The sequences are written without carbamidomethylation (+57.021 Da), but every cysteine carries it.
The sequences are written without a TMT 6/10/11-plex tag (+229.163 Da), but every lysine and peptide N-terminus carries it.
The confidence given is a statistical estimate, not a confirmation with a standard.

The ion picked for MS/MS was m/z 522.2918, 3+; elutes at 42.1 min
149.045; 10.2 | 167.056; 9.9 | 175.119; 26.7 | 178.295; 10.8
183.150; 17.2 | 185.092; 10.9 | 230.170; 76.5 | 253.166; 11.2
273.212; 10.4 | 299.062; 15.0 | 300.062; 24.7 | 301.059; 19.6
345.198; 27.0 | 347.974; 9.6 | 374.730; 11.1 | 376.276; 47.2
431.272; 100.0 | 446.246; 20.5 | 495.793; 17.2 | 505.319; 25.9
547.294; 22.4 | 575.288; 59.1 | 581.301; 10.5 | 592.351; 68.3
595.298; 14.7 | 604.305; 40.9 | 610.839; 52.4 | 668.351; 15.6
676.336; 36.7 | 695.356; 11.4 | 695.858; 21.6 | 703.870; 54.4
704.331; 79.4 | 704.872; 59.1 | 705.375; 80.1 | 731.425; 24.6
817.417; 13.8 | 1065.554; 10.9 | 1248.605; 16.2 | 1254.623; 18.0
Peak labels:
- 376.276: y(1) +K
- 505.319: y(2) +E
- 253.166: y(2)(2+)
- 592.351: y(3) +S
- 374.730: y(4)(2+) +R
- 431.272: y(5)(2+) +L
- 495.793: y(6)(2+) +E
- 610.839: y(8)(2+) +TE
- 345.198: b(1) +D
- 446.246: b(2) +T
- 575.288: b(3) +E
- 704.331: b(4) +E
- 817.417: b(5) +L
- 595.298: b(8)(2+) +RSE
- 731.425: y(4)-17
- 547.294: a(3)
- 676.336: a(4)
- 230.170: tag ion
Top candidate: DTEELRSEK (99%)
Mods: only the fixed ones
Formula: C60[13C]8H115N15[15N]2O24
Theoretical neutral mass: 1563.8510 Da
Backbone bonds with an ion: 8 of 8
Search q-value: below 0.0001
From protein: Serine/threonine-protein kinase MRCK alpha (Cdc42bpa, Q3UU96)
Species: Mus musculus

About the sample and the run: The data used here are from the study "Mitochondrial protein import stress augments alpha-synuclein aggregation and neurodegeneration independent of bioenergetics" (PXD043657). Sample source (organism): Mus musculus. Digestion protease: trypsin. MS used: Orbitrap Fusion Lumos.